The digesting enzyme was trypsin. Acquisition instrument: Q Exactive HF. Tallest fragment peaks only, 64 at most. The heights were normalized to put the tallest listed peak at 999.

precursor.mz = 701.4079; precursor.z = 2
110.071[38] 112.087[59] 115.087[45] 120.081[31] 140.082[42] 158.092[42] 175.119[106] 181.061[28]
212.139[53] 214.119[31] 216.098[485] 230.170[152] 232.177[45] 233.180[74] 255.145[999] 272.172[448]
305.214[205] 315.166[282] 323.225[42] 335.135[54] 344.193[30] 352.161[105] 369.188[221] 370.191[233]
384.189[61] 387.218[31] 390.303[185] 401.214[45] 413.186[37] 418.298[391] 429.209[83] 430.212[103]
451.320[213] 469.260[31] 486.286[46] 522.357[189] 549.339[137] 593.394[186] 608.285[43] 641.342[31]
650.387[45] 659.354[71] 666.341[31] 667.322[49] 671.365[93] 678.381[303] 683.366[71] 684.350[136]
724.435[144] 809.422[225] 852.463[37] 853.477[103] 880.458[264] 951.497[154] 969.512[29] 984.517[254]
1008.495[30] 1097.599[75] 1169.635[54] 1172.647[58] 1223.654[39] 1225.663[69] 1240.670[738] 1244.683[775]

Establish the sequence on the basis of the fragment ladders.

Taking the precursor at m/z 701.4079 with its charge of 2+, we get a neutral mass of 1400.801 Da.

The y series is read from the C-terminus and starts from water plus a proton (19.018):
y1 451.320: +432.302 = K(+304.21)
y2 522.357: +71.037 = A
y3 593.394: +71.037 = A
y4 724.435: +131.041 = M
y5 853.477: +129.042 = E
y6 984.517: +131.040 = M
Going from the last y ion to the whole peptide (MH+): 417.29 = L/I with the terminal +304.21

Stepping through the b ions from the N-terminus, beginning from a proton (1.007):
b1 418.298: +417.291 = L/I with the terminal +304.21
b2 549.339: +131.041 = M
b3 678.381: +129.042 = E
b4 809.422: +131.041 = M
b5 880.458: +71.036 = A
b6 951.497: +71.039 = A
Last b ion to whole peptide (MH+, less water): 432.30 = K(+304.21)

The peptide (tmtpro)-IMEMAAK(tmtpro) is the match, with a theoretical mass of 1400.802 Da. Caveat: nothing in these steps tells L from I.

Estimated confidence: 99%
Explained peaks:
- y1, 451.320
- y2, 522.357
- y3, 593.394
- y4, 724.435
- y5, 853.477
- y6, 984.517
- b1, 418.298
- b2, 549.339
- b3, 678.381
- b4, 809.422
- b5, 880.458
- b6, 951.497
- a1, 390.303
- a3, 650.387
- a5, 852.463
- cleaved tag, 305.214